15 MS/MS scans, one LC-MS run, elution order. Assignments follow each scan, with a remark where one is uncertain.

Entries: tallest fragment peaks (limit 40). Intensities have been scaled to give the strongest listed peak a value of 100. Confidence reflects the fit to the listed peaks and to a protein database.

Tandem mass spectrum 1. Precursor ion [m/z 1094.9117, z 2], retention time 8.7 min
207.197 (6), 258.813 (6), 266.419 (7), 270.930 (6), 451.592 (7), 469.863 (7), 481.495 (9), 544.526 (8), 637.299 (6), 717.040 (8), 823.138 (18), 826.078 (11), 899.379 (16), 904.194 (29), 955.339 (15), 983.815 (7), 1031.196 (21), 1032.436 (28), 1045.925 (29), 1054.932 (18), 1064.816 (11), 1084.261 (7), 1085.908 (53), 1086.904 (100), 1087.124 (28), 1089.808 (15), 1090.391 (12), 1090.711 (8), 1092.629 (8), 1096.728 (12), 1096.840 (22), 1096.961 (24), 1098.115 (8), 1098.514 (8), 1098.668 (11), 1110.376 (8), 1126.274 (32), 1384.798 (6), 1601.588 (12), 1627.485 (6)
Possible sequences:
* ENQSEGKGSDSDS[+79.9663]EGDNPEK (prob. 50%)
* ENQSEGKGSDS[+79.9663]DSEGDNPEK (prob. 5%)
* none of these (prob. 45%)
The peaks do not settle the modification site.
Assigned peaks for the first candidate: parent-H2O++ = 1085.91; parent-H3PO4++ = 1045.93; b10 = 1032.44; b9-H2O = 899.38; y8 = 955.34; y15 = 1601.59

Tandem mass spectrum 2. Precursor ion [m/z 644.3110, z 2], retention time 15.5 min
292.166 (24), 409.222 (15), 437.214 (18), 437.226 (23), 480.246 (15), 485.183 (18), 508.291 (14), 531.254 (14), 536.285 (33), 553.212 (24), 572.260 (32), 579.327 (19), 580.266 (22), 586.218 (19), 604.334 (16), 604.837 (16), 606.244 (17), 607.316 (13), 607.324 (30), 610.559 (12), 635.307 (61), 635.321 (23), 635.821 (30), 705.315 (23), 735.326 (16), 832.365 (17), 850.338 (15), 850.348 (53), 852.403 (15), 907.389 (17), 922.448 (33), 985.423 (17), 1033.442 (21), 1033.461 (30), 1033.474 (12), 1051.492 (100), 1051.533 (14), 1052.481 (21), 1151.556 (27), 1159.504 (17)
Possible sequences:
* HVEAVAY[+79.9663]YKK (prob. 90%)
* HVEAVAYY[+79.9663]KK (prob. 10%)
The peaks do not settle the modification site.
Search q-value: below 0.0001
Order not shown by the fragments: H1-V2, Y8-K10
Assigned peaks for the first candidate: y8 = 1051.49; parent-H2O++ = 635.31; b7 = 850.35; b5 = 536.29; y7 = 922.45; a6 = 579.33; b4 = 437.21; internal-AVAY[+79.9663] = 485.18; y5-NH3 = 735.33; a4 = 409.22; a5 = 508.29; b6 = 607.32; y8-H2O = 1033.47

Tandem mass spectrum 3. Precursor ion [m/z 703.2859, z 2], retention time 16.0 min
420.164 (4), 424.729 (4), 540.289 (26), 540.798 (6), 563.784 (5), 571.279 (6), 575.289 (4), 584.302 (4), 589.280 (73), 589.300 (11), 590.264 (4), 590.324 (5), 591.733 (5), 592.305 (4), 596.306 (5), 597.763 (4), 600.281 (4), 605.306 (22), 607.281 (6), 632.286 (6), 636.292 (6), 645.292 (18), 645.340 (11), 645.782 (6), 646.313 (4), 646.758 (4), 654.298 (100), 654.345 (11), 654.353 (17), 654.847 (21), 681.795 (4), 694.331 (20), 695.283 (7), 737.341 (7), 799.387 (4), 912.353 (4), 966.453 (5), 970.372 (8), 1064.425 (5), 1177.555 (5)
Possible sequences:
* RIS[+79.9663]GPEC[+57.0215]TT[+79.9663]PK (prob. 30%)
* RIS[+79.9663]GPEC[+57.0215]T[+79.9663]TPK (prob. 25%)
* none of these (prob. 45%)
The peaks do not settle the modification site.
Assigned peaks for the first candidate: parent-H3PO4++ = 654.30; b9-H3PO4 = 1064.43; b3-NH3 = 420.16; y7 = 912.35

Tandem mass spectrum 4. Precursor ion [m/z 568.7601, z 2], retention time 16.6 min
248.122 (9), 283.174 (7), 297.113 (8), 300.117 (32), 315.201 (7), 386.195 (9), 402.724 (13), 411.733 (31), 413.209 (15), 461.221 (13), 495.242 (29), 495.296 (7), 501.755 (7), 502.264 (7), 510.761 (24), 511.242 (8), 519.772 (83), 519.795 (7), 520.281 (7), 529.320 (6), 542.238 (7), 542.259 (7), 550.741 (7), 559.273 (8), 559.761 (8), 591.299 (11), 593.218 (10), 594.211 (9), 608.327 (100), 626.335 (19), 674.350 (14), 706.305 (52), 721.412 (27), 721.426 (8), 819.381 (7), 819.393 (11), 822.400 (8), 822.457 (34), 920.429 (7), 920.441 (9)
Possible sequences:
* DTTIINHS[+79.9663]R (prob. 99%)
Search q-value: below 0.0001
Order not shown by the fragments: N6-R9
Assigned peaks: y5-H3PO4 = 608.33; parent-H3PO4++ = 519.77; y5 = 706.31; y7-H3PO4 = 822.46; b3-H2O = 300.12; y7-H3PO4++ = 411.73; y4-H3PO4 = 495.24; y6-H3PO4 = 721.41; b4-H2O = 413.21; y6 = 819.39; y4 = 593.22; y7 = 920.44; y4-H3PO4++ = 248.12; y4++ = 297.11; y8++ = 511.24; parent-H2O++ = 559.76

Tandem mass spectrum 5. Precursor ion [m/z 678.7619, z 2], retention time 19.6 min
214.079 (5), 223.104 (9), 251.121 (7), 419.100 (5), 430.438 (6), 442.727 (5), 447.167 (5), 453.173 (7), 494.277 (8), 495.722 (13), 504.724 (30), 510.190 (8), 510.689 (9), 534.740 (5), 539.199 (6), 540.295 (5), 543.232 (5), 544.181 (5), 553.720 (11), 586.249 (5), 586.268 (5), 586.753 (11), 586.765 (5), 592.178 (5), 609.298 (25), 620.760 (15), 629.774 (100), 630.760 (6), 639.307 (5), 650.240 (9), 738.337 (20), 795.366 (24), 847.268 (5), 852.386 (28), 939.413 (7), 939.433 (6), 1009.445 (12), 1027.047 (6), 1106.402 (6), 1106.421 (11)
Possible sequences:
* SYS[+79.9663]SGGEDGYVR (prob. 75%)
* SYSS[+79.9663]GGEDGYVR (prob. 20%)
The peaks do not settle the modification site.
Assigned peaks for the first candidate: parent-H3PO4++ = 629.77; y10-H3PO4++ = 504.72; y8 = 852.39; y5 = 609.30; y7 = 795.37; y6 = 738.34; y10 = 1106.42; y10++ = 553.72; a2 = 223.10; b7-H3PO4 = 650.24; y4 = 494.28; y9 = 939.41; y11-H3PO4++ = 586.25

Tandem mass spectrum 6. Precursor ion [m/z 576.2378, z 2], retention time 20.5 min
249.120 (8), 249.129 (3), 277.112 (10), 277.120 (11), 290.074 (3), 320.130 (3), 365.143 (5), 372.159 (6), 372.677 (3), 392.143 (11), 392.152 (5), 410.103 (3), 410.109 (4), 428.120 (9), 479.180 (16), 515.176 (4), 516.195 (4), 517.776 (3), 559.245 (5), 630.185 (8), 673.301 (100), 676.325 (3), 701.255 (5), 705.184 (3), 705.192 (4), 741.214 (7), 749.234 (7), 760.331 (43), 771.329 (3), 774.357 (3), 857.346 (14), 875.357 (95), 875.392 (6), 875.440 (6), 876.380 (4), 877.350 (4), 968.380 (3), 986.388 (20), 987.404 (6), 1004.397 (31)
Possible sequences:
* FEDSPSY[+79.9663]VK (prob. 99%)
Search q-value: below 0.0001
Order not shown by the fragments: P5-K9
Assigned peaks: y5 = 673.30; y7 = 875.36; y6 = 760.33; y8 = 1004.40; y8-H2O = 986.39; b4 = 479.18; y7-H2O = 857.35; b3 = 392.14; b2 = 277.12; internal-PSY[+79.9663] = 428.12; y6-NH3++ = 372.16; internal-PSY[+79.9663]-H2O = 410.11

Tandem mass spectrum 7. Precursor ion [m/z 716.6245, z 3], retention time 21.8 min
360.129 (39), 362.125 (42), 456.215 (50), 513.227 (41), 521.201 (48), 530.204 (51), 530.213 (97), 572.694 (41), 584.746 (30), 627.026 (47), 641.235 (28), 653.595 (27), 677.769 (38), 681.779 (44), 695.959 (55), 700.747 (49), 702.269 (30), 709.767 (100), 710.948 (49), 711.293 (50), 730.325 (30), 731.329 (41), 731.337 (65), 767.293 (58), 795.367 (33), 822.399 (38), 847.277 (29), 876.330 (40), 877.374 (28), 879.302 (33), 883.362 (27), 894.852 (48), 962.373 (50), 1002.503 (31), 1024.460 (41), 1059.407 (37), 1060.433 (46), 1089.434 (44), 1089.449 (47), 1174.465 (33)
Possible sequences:
* KDEELDPM[+15.9949]DPSSY[+79.9663]SDAPR (prob. 55%)
* none of these (prob. 45%)
Assigned peaks: y12++ = 709.77; y9++ = 530.21; y13++ = 767.29; y8 = 962.37; parent-NH3+++ = 710.95; y9-H2O++ = 521.20; b9 = 1089.43; y12-CH4SO++ = 677.77; y9 = 1059.41; b10-H2O++ = 584.75; b6 = 730.33

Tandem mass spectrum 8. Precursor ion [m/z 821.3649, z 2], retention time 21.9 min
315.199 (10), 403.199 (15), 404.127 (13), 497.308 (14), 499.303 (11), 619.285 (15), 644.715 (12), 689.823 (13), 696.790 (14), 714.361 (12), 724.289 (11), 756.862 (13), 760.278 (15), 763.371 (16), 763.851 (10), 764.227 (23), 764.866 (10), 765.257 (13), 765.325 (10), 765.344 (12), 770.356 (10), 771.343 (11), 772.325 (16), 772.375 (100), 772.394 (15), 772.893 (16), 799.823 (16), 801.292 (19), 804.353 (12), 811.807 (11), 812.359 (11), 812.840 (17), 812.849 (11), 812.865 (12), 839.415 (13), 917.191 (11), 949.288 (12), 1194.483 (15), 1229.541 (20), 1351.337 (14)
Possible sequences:
* RPEPSSDYDLS[+79.9663]PAK (prob. 40%)
* RPEPSS[+79.9663]DYDLSPAK (prob. 10%)
* RPEPS[+79.9663]SDYDLSPAK (prob. 10%)
* none of these (prob. 40%)
The peaks do not settle the modification site.
Assigned peaks for the first candidate: parent-H3PO4++ = 772.38; b11-H3PO4 = 1229.54; y5-H3PO4 = 497.31; parent-H2O++ isotope = 812.87; parent-H2O++ = 812.36; parent-NH3++ = 812.85; y3 = 315.20

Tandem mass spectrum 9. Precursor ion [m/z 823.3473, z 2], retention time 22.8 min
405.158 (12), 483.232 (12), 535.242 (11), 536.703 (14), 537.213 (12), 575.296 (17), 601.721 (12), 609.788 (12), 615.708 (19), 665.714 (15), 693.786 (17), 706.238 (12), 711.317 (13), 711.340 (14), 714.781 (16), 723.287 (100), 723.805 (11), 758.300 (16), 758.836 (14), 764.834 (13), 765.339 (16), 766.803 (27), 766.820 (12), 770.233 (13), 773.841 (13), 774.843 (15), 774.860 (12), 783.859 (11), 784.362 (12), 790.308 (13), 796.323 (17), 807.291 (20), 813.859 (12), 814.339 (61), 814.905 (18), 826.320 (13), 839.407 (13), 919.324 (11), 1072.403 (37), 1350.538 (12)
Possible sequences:
* ISPFEHQTY[+79.9663]C[+57.0215]QR (prob. 99%)
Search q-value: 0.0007
Order not shown by the fragments: P3-E5, Y9-R12
Assigned peaks: y10++ = 723.29; parent-H2O++ = 814.34; y7 = 1072.40; y11++ = 766.80; y5 = 807.29; y10-NH3++ = 714.78; b6 = 711.34; y7++ = 536.70; b7 = 839.41; y4 = 706.24

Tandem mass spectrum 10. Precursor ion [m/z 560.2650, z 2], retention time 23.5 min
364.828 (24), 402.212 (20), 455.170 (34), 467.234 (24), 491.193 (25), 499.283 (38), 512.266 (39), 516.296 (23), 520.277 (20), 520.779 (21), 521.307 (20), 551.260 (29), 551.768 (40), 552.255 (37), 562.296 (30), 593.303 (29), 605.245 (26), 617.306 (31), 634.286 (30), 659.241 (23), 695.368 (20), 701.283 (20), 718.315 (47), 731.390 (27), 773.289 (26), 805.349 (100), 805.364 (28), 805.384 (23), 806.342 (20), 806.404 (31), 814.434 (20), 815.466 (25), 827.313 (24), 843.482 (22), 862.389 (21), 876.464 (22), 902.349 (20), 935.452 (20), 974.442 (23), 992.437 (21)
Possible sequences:
* KWSLNTY[+79.9663]K (prob. 90%)
Order not shown by the fragments: K1-W2, T6-K8
Assigned peaks: y6 = 805.35; y5 = 718.32; parent-H2O++ = 551.26; y4 = 605.25; y3 = 491.19; b3 = 402.21; y5-NH3 = 701.28

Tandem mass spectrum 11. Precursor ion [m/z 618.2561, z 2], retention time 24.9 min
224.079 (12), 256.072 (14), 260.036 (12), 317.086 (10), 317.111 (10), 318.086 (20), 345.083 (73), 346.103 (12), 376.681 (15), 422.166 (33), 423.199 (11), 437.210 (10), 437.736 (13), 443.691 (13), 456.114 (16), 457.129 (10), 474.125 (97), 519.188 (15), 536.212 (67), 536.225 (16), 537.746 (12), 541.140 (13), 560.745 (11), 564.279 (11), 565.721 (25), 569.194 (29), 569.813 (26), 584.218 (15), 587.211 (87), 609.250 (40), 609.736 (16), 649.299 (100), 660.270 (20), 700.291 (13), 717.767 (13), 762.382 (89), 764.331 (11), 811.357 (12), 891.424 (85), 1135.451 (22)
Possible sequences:
* TY[+79.9663]ELLNC[+57.0215]DK (prob. 99%)
Order not shown by the fragments: T1-Y2, C7-K9
Assigned peaks: y5 = 649.30; b3 = 474.13; y6 = 762.38; b4 = 587.21; y7 = 891.42; b2 = 345.08; y4 = 536.21; parent-H2O++ = 609.25; y3 = 422.17; b4-H2O = 569.19; b3-H2O = 456.11; parent-NH3++ = 609.74; y4-NH3 = 519.19; b5 = 700.29; y7-H2O++ = 437.21; a2 = 317.09

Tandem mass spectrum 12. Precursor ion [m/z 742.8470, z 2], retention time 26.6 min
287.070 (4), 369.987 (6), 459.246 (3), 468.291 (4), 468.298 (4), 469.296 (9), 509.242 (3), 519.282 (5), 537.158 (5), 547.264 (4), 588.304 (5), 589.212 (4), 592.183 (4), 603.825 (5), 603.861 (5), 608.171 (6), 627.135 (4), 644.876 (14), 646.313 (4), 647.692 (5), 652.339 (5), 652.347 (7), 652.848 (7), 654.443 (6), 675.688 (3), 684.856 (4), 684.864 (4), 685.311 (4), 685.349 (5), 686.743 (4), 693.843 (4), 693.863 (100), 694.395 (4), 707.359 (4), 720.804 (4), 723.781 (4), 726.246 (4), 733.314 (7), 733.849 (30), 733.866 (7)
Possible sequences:
* T[+79.9663]PVSGSLKS[+79.9663]PVPR (prob. 75%)
* T[+79.9663]PVSGS[+79.9663]LKSPVPR (prob. 5%)
* none of these (prob. 20%)
The peaks do not settle the modification site.
Assigned peaks for the first candidate: parent-H3PO4++ = 693.86; parent-H2O++ = 733.85; y11++ = 603.83; y12++ = 652.34; y4 = 468.29

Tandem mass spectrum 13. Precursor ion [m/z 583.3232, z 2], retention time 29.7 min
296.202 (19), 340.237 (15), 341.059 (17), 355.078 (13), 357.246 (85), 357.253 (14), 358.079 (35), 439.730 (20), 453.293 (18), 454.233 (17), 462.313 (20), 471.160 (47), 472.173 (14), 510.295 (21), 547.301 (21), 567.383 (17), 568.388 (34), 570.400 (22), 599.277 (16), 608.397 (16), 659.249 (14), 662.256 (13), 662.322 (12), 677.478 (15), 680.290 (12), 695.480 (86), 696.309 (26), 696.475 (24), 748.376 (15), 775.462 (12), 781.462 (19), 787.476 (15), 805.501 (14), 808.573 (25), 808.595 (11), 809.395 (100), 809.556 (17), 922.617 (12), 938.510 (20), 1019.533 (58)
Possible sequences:
* Y[+79.9663]NLKPIPLK (prob. 99%)
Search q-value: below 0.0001
Order not shown by the fragments: P7-L8
Assigned peaks: b6 = 809.40; y6 = 695.48; b8 = 1019.53; b3 = 471.16; b2 = 358.08; b5 = 696.31; y7 = 808.57; y8-NH3++ = 453.29; b2-NH3 = 341.06; y5 = 567.38; y3 = 357.25; y8 = 922.62

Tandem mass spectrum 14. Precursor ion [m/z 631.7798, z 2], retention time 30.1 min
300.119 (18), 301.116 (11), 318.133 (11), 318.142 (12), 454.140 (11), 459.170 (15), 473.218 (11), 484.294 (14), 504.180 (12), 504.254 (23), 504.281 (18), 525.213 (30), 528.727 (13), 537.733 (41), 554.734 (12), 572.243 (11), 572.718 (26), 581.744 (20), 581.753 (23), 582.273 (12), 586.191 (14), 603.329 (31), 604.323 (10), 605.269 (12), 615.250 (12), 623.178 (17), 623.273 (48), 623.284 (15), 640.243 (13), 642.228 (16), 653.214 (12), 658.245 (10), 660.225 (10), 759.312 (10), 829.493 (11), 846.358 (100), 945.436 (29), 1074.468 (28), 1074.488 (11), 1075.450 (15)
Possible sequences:
* TSEVY[+79.9663]VWGGGK (prob. 99%)
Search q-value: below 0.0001
Order not shown by the fragments: T1-S2, W7-K11
Assigned peaks: y7 = 846.36; parent-NH3++ = 623.27; y9++ = 537.73; y6 = 603.33; y8 = 945.44; y9 = 1074.47; y5 = 504.25; b3-H2O = 300.12; b5-H2O = 642.23; y9-H2O++ = 528.73; b3 = 318.13; y10-H2O++ = 572.24; y8++ = 473.22; b5 = 660.23

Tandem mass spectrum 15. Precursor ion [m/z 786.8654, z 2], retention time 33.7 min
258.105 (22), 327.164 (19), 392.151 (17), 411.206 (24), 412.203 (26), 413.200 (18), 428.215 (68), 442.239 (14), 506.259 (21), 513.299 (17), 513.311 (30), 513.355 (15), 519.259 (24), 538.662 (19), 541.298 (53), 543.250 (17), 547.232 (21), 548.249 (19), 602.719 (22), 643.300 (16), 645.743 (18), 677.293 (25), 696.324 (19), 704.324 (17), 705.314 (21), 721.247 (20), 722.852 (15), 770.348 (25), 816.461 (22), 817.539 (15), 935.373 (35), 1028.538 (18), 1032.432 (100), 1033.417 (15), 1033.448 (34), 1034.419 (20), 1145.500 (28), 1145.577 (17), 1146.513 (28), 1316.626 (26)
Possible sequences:
* EQAVIPLTDSEY[+79.9663]K (prob. 90%)
Order not shown by the fragments: E1-Q2, A3-V4, L7-T8, D9-K13
Assigned peaks: y8 = 1032.43; b4 = 428.22; b5 = 541.30; y7 = 935.37; y9 = 1145.50; b2 = 258.11; y5 = 721.25; a5 = 513.30

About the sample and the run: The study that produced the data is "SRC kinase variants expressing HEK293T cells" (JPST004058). Species: Homo sapiens. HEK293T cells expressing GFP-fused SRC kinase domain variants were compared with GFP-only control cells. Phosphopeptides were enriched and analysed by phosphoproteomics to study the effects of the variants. Protein cleavage by trypsin.